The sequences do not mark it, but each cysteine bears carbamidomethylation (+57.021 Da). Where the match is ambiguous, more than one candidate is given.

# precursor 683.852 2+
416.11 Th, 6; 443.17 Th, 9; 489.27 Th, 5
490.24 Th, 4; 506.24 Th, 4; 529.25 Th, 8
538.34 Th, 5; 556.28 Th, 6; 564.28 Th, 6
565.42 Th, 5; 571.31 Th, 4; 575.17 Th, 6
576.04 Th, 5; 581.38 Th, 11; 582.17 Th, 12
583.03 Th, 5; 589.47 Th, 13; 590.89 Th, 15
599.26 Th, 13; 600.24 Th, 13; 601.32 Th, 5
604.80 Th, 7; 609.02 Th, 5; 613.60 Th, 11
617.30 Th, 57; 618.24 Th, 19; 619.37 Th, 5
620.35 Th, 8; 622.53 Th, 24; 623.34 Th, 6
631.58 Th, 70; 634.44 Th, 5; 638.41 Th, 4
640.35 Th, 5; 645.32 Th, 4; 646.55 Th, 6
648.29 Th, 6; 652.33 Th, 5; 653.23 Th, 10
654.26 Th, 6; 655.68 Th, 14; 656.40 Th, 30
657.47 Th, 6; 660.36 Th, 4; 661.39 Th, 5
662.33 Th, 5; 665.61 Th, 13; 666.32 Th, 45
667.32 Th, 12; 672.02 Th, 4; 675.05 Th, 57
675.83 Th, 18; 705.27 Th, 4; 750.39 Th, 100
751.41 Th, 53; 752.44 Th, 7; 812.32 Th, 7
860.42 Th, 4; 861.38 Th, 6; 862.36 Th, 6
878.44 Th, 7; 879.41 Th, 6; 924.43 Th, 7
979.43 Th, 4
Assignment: VSSSQQPPLHSLS
Confidence: 99%
PTMs: none; Molecular formula: C58H95N17O21; Theoretical neutral mass: 1365.6888 Da; Share of listed intensity explained: 52%; Cleavages seen: 7 of 12; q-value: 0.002; Precursor neutral mass: 1365.689 Da; Order taken from the database: V1-S2, S3-Q5, H10-L12
Assignments: 443.17 is y(4); 489.27 is b(5); 556.28 is y(5); 590.89 is y(11)++; 599.26 is b(6)-H2O; 617.30 is b(6); 618.24 is b(6) 13C; 631.58 is b(12)++; 653.23 is y(6); 675.05 is prec-H2O++; 750.39 is y(7); 751.41 is y(7) 13C; 860.42 is y(8)-H2O; 861.38 is y(8)-NH3; 878.44 is y(8); 924.43 is b(9)

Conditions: Sample details: run type: standard; material: synthetic tryptic peptide pool. The instrument in this experiment was Orbitrap Fusion ETD; ions were fragmented by CID. Low-resolution MS/MS; allow 0.5 m/z on fragment masses. Source: synthetic peptides.